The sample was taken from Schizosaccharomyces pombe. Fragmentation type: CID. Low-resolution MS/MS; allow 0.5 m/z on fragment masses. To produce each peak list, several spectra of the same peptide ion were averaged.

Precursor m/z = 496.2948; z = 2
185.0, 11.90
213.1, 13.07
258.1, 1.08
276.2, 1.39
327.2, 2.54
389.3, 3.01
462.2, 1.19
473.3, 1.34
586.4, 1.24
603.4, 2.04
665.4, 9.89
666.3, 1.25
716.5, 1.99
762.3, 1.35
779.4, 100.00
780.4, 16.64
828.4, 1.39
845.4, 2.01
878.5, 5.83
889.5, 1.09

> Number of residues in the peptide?
8 residues long.

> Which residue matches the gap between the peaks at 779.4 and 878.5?
Between the peaks lies a gap of 99.1, matching valine (V), for which the residue mass is 99.1.

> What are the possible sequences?
- IVNYLLEK (confidence 99%)

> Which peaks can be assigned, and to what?
276.2	y_2
389.3	y_3
665.4	y_5
779.4	y_6
878.5	y_7
213.1	b_2
327.2	b_3
603.4	b_5
716.5	b_6
845.4	b_7
185.0	a_2
666.3	y_5 iso1
780.4	y_6 iso1